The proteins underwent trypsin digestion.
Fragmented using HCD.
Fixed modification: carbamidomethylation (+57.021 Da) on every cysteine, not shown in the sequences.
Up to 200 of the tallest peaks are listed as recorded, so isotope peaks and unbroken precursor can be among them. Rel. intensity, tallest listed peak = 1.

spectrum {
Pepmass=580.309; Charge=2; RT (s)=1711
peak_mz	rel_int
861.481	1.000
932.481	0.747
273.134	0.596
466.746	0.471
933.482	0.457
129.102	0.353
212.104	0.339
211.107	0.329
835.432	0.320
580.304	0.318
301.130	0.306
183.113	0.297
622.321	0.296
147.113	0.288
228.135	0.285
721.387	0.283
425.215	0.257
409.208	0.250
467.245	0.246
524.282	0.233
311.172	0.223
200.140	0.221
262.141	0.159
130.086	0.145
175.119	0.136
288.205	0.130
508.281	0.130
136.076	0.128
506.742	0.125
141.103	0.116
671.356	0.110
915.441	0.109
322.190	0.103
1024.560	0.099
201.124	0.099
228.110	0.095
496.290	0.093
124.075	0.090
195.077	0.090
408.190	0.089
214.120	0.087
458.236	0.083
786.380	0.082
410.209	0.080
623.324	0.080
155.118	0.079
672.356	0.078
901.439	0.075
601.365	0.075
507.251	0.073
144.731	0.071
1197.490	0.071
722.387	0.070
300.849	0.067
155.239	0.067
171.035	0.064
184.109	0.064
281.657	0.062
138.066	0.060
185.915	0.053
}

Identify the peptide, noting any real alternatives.
INPNVNVFDK
Assignment confidence: 99%

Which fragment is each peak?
[(129.102, "y1-18"), (130.086, "y1-17"), (147.113, "y1"), (184.109, "internal NP-28"), (200.140, "a2"), (211.107, "b2-17"), (212.104, "internal NP"), (214.120, "internal NV"), (228.135, "b2"), (262.141, "y2"), (311.172, "internal PNV"), (409.208, "y3"), (410.209, "y3 M+1"), (425.215, "internal NPNV"), (458.236, "y8-17^2"), (466.746, "y8^2"), (467.245, "y8^2 M+1"), (508.281, "y4"), (524.282, "internal PNVNV"), (622.321, "y5"), (623.324, "y5 M+1"), (671.356, "internal PNVNVF"), (672.356, "internal PNVNVF M+1"), (721.387, "y6"), (722.387, "y6 M+1"), (835.432, "y7"), (932.481, "y8"), (933.482, "y8 M+1")]

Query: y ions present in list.
y1, y2, y3, y4, y5, y6, y7 and y8.

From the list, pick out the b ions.
b2.